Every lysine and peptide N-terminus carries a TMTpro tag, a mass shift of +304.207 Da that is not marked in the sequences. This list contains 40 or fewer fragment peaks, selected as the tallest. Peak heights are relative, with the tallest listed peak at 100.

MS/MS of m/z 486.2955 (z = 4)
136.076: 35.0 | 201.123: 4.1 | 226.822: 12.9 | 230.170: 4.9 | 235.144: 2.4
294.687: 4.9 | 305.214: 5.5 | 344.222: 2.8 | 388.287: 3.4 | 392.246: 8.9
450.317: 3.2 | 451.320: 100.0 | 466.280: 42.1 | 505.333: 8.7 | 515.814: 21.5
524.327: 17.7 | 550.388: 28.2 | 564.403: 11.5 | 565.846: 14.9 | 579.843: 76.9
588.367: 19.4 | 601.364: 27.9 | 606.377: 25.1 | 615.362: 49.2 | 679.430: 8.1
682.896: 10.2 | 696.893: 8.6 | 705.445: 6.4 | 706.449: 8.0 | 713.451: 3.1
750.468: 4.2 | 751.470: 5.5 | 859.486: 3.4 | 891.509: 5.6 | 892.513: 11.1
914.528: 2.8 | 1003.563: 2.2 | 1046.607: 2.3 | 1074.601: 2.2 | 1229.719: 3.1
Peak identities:
  136.076 imm(Y)
  305.214 whole tag
  451.320 y1
  466.280 b5++
  515.814 b6++
  550.388 y2
  579.843 b7++
  615.362 b8++
  696.893 b9++
  713.451 y3
  914.528 b5-NH3
  1229.719 b8
Hits: {"ILREDVQAYVK": "99%"}
Elemental formula: C76[13C]14H150N18[15N]4O24
Calculated mass: 1941.1544 Da
Mass error: -0.8 ppm
Intensity explained: 61%
Cleavages seen: 6 of 10
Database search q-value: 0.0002
Neutral mass: 1941.153 Da
Stretches of unproven order: I1-D5
Looks chimeric with: SITVADLK [z=3] - b2 505.333, y2 564.403, b3 606.377, y3 679.430, b4 705.445, y4 750.468, b6 891.509

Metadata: The protein sample was treated with trypsin for digestion. Recorded on Orbitrap Fusion Lumos.